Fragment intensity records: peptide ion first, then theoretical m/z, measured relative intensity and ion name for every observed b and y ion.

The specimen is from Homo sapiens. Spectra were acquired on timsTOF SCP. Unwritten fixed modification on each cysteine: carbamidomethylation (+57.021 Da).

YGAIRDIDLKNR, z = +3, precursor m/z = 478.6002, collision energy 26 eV
289.162	29	y2
292.129	12	b3
379.730	32	y6++
417.257	18	y3
515.294	34	y8++
530.341	37	y4
571.836	38	y9++
607.354	46	y10++
635.865	100	y11++
645.368	47	y5
676.341	27	b6
789.425	10	b7
873.479	19	y7
904.452	31	b8

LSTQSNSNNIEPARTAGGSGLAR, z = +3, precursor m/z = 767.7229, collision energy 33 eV
430.230	15	b4
517.262	33	b5
557.310	100	y12++
617.337	36	y7
621.831	50	y13++
631.305	6	b6
718.337	36	b7
792.416	56	y16++
835.932	67	y17++
892.954	38	y18++
936.470	29	y19++

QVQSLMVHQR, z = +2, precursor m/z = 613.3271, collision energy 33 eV
228.134	32	b2
303.178	14	y2
356.193	40	b3
440.236	68	y3
443.225	53	b4
539.305	58	y4
670.345	100	y5
687.349	20	b6
783.429	43	y6
870.461	93	y7
998.520	25	y8
1097.588	29	y9

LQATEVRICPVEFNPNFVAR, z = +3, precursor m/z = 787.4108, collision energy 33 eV
242.150	90	b2
246.156	29	y2
313.187	37	b3
345.224	40	y3
352.198	40	y6++
399.727	73	b7++
409.219	47	y7++
414.235	36	b4
482.754	35	y8++
492.293	48	y4
536.284	49	b9++
543.277	69	b5
584.811	35	b10++
606.336	24	y5
634.345	51	b11++
642.346	32	b6
645.336	40	y11++
698.866	43	b12++
703.389	91	y6
798.447	18	b7
817.432	100	y7
829.422	45	b14++
909.478	7	y15++
911.531	38	b8
964.500	43	y8
973.999	7	y16++
1024.523	23	y17++
1060.041	53	y18++
1071.562	40	b9
1093.542	25	y9
1093.557	16	b19++
1124.071	35	y19++
1289.664	29	y11

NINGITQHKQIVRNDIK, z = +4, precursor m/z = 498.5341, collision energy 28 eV
245.137	39	y4++
260.197	100	y2
399.199	61	b4
493.293	43	y8++
503.775	53	b9++
557.341	70	y9++
613.330	50	b6
624.346	37	b11++
625.870	64	y10++
645.368	20	y5
689.899	28	y11++
740.423	28	y12++
741.389	27	b7
796.965	37	y13++
825.476	55	y14++
857.520	6	y7
985.579	15	y8
1113.674	7	y9

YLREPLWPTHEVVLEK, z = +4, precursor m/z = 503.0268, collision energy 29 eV
276.155	45	y2
330.179	39	b5++
386.721	18	b6++
389.239	38	y3
427.243	100	y7++
433.256	34	b3
477.766	44	y8++
479.761	36	b7++
488.308	38	y4
526.293	21	y9++
528.287	5	b8++
562.298	30	b4
587.376	30	y5
619.332	23	y10++
659.351	20	b5
711.862	28	b11++
716.419	23	y6
724.401	17	y12++
772.435	35	b6
853.478	23	y7
923.515	4	y15++
954.525	24	y8
958.515	16	b7

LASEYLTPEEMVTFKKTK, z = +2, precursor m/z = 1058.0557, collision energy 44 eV
376.255	95	y3
504.350	82	y4
564.266	75	b5
677.350	72	b6
752.466	100	y6
778.398	93	b7
1337.713	54	y11
1464.693	16	b13

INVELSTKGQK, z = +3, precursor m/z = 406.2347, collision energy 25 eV
332.193	73	y3
381.229	90	y7++
443.256	28	b8++
445.751	55	y8++
456.245	85	b4
460.288	56	y4
495.285	61	y9++
552.306	80	y10++
561.336	100	y5
648.367	65	y6
761.452	85	y7
890.494	24	y8

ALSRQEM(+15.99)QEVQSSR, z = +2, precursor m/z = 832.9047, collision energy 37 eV
262.151	63	y2
272.160	53	b3
428.262	36	b4
477.242	53	y4
576.310	50	y5
685.363	24	b6
833.411	100	y7
980.447	30	y8